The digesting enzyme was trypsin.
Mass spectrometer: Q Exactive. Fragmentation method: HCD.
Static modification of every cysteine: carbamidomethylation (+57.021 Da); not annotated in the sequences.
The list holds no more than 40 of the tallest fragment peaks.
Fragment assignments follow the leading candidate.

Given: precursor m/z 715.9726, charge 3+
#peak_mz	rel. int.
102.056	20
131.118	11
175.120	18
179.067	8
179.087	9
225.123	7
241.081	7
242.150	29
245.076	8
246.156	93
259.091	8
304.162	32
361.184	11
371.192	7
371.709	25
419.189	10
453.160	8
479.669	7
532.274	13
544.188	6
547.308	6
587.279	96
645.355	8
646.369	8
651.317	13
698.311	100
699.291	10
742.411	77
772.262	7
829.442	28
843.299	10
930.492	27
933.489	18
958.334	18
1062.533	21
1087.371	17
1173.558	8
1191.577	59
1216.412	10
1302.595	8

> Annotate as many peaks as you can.
175.12 y1+; 304.16 y2+; 419.19 y3+; 532.27 y4+; 645.36 y5+; 742.41 y6+; 371.71 y6++; 829.44 y7+; 930.49 y8+; 772.26 b7+; 843.30 b8+; 958.33 b9+; 479.67 b9++; 1087.37 b10+; 544.19 b10++; 1216.41 b11+; 241.08 b4-H2O++; 102.06 Imm-E

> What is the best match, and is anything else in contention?
NSCHGSEADEETSPLLDER
Est. probability: 99%
Looks chimeric with: IQEEGTEVELTGK (2+, m/z 716.86): 242.15 b2+; 371.19 b3+; 547.31 y5+; 933.49 y9+; 1062.53 y10+; 1191.58 y11+